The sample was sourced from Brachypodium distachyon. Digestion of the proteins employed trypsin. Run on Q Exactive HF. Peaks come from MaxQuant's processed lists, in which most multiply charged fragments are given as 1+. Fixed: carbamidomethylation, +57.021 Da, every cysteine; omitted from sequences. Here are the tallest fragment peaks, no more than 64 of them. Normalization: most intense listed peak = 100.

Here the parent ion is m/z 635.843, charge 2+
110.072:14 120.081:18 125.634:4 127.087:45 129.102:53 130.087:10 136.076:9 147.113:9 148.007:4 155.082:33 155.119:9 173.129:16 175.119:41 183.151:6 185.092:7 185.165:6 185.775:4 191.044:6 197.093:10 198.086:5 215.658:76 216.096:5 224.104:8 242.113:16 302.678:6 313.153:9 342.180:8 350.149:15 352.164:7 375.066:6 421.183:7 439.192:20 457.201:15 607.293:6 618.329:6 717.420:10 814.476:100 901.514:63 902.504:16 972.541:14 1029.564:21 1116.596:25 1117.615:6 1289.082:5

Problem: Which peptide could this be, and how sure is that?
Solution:
* GPSGASPSLTGLAR 99%

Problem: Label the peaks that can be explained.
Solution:
175.119,y1
717.420,y7
814.476,y8
901.514,y9
972.541,y10
1029.564,y11
1116.596,y12
155.082,b2
242.113,b3
457.201,b6
224.104,b3-H2O
352.164,b5-H2O
439.192,b6-H2O
127.087,a2
185.092,int PS
198.086,int SGA-H2O
216.096,int SGA

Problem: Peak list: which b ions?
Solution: b2, b3 and b6.

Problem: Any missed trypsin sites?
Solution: No missed sites.